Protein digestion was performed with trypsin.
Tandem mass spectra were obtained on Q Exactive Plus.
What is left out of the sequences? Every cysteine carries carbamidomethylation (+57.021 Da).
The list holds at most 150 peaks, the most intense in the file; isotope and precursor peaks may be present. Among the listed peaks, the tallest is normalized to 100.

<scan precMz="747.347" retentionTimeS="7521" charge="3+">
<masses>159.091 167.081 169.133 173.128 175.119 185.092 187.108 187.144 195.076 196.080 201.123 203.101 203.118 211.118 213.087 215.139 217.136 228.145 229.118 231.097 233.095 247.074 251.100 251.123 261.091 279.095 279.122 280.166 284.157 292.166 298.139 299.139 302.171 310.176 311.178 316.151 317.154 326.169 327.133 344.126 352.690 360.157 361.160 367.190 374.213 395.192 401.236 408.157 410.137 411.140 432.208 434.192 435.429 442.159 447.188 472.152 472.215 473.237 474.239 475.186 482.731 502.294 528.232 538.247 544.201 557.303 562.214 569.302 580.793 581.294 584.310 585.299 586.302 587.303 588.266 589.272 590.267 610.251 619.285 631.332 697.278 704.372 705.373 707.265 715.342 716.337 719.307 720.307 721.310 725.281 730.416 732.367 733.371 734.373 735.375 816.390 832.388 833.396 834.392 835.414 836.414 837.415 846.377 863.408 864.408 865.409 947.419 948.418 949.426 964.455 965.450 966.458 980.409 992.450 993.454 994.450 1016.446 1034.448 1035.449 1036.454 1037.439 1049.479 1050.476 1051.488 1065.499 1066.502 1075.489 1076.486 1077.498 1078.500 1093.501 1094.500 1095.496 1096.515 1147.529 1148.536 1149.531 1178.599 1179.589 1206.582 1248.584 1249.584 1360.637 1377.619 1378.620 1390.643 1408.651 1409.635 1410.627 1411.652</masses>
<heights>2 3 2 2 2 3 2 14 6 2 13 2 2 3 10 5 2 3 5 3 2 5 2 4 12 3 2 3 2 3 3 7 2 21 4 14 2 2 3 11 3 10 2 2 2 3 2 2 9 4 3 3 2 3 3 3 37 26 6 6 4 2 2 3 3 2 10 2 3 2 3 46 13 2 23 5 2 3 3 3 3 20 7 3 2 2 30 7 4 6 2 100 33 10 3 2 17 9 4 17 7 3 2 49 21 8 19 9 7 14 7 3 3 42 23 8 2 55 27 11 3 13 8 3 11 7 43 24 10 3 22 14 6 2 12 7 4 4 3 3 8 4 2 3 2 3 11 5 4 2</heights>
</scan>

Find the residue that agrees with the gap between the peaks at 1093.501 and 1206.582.
Between the peaks lies a gap of 113.081, matching leucine or isoleucine (L/I), for which the residue mass is 113.084.

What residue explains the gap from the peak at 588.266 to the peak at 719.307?
The gap equals 131.041 and corresponds to methionine (M), which has a residue mass of 131.040.

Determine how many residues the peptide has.
Residue count: 18.

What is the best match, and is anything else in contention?
AREDIFMETLSDIMDYYK, probability 0.99

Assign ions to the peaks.
732.367,b6
1034.448,y8
863.408,b7
585.299,b5
1075.489,b9-H2O
992.450,b8
472.215,b4
733.371,b6 M+1
719.307,y5
1035.449,y8 M+1
473.237,y3
1076.486,b9-H2O M+1
993.454,b8 M+1
588.266,y4
1093.501,b9
864.408,b7 M+1
310.176,y2
704.372,a6
947.419,y7
832.388,y6
835.414,a7
964.455,a8
187.144,int. TL-CO
316.151,int. LSD
1094.500,b9 M+1
201.123,int. LS
586.302,b5 M+1
1147.529,y9
261.091,int. ME
1065.499,a9
1408.651,b12
1036.454,y8 M+2
360.157,y5++
1077.498,b9-H2O M+2
213.087,int. ET-H2O
734.373,b6 M+2
948.418,y7 M+1
410.137,int. MDY
833.396,y6 M+1
865.409,b7 M+2
994.450,b8 M+2
1248.584,y10
299.139,int. YY-CO
1066.502,a9 M+1
720.307,y5 M+1
1148.536,y9 M+1
836.414,a7 M+1
705.373,a6 M+1
949.426,y7 M+2
474.239,y3 M+1
475.186,int. DIMD
1095.496,b9 M+2
589.272,y4 M+1
229.118,int. DI
247.074,int. MD
215.139,int. TL
1249.584,y10 M+1
721.310,y5 M+2
311.178,y2 M+1
1149.531,y9 M+2
411.140,int. MDY M+1
834.392,y6 M+2
538.247,b9-H2O++
735.375,b6 M+3
298.139,int. LSD-H2O
228.145,b2
292.166,y2-H2O
1206.582,b10
1377.619,y11
327.133,int. YY
447.188,int. SDIM
432.208,b7++
442.159,int. DYY
279.095,int. DY
211.118,b2-NH3
837.415,a7 M+2
231.097,int. ET
1078.500,b9-H2O M+3
587.303,b5 M+2
715.342,b6-NH3
557.303,a5
846.377,b7-NH3
1378.620,y11 M+1
1016.446,y8-H2O
173.128,int. LS-CO
408.157,int. FME
233.095,int. ME-CO
317.154,int. LSD M+1
203.101,int. ET-CO
302.171,int. TLS

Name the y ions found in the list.
y2, y3, y4, y5, y6, y7, y8, y9, y10 and y11.

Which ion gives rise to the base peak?
What appears at m/z 732.367 is b6, namely the first 6 residues (AREDIF), charge 1+.